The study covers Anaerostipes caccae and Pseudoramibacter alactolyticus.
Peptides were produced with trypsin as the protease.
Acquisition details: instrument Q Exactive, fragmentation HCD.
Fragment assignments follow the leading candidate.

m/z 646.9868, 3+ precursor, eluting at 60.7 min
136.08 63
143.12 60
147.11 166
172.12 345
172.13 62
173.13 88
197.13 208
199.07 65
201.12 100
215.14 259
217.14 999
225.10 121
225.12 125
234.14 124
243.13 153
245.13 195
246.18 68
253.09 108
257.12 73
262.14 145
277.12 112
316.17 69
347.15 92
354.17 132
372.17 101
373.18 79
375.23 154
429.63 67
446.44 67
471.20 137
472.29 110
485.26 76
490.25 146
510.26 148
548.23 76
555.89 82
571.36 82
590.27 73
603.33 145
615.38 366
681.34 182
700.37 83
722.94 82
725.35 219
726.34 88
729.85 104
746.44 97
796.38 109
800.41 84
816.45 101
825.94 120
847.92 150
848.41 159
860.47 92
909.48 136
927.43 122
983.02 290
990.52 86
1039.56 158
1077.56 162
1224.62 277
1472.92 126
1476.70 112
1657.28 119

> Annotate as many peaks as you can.
147.11: y1, 262.14: y2, 375.23: y3, 490.25: y4, 603.33: y5, 816.45: y7, 1077.56: y9, 1224.62: y10, 681.34: y11^2, 1476.70: y12, 847.92: y14^2, 245.13: b2, 316.17: b3, 725.35: b12^2, 729.85: y12-H2O^2, 217.14: a2, 471.20: internal AFN(deam)H

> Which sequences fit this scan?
{"MIAFN(deam)HFNFNVLDLDK": 0.98}

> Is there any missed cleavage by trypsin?
No missed sites.

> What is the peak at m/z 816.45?
The identity of the m/z 816.45 peak is y7: the last 7 residues (NVLDLDK), charge 1+.

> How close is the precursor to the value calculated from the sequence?
m/z (calc) = 646.9855; error = +2.1 ppm.

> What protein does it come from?
Lactoylglutathione lyase (ANACAC_01158, B0MC67, Anaerostipes caccae), residues 1 to 16.